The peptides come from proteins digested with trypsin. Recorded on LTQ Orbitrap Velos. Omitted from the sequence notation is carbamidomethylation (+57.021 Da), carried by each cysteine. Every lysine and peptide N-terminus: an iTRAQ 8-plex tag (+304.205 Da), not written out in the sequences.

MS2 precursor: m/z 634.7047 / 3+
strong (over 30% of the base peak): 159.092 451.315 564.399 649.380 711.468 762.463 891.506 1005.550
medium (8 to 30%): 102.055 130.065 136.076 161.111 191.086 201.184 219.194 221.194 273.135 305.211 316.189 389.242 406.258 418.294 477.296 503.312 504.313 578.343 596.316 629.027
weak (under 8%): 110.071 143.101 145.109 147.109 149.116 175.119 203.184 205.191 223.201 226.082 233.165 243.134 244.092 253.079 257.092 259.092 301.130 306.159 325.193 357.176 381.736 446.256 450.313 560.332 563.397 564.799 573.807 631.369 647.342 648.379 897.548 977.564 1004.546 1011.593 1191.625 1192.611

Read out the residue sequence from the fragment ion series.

The 3+ precursor ion, m/z 634.7047, has neutral mass 1901.092 Da.

The y-ion series, read from the C-terminus, with a start of 19.018 (water plus a proton):
y1 451.315: +432.297 = K(+304.21)
y2 564.399: +113.084 = L/I
y3 711.468: +147.069 = F
y4 897.548: +186.080 = W
y5 1011.593: +114.045 = N
Going from the last y ion to the whole peptide (MH+): 890.51 = a stretch that the mass alone does not identify

b fragments, read from the N-terminus, starting with one proton (1.007):
b1 406.258: +405.251 = T with the terminal +304.21
b2 477.296: +71.038 = A
b3 578.343: +101.047 = T
b4 649.380: +71.037 = A
b5 762.463: +113.083 = L/I
b6 891.506: +129.043 = E
b7 1005.550: +114.044 = N
b8 1191.625: +186.075 = W
From the last b ion up to MH+ less water: 692.46 = a stretch that the mass alone does not identify

Assigned peptide TATALENWFLK, theoretical mass 1901.087 Da. The mass differences alone cannot distinguish L from I.

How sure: confident, 99%
Assignments:
451.315: y1
564.399: y2
711.468: y3
897.548: y4
1011.593: y5
406.258: b1
477.296: b2
578.343: b3
649.380: b4
762.463: b5
891.506: b6
1005.550: b7
1191.625: b8
560.332: b3-H2O
631.369: b4-H2O
629.027: p-NH3^3+
226.082: int(EN-H2O)
243.134: int(LE)
244.092: int(EN)
273.135: int(NW-CO)
301.130: int(NW)
357.176: int(LEN)
102.055: immonium E
159.092: immonium W
305.211: tag ion